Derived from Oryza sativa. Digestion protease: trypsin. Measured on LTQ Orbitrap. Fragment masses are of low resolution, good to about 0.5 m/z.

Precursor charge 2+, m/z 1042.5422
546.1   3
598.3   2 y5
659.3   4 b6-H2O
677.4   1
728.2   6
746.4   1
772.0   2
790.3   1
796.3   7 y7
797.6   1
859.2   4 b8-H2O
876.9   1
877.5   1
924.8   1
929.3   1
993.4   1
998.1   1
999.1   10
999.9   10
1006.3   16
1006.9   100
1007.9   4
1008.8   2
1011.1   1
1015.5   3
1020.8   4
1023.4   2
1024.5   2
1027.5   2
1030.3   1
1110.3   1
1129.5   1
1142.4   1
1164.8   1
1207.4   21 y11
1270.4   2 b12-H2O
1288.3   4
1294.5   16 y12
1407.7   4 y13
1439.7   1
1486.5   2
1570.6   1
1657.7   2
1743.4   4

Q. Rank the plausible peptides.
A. LISISYLSPDAQPTPC[Carbamidomethyl]PPK
How sure: firm
Other possibilities: none in contention

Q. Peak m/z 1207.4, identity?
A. mz=1207.4; ion=y11; description=the last 11 residues (PDAQPTPCPPK), charge 1+

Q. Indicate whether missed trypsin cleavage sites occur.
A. There are none.

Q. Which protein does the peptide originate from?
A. Os02g0690200 protein (Os02g0690200, Q0DYI4), residues 62 to 80.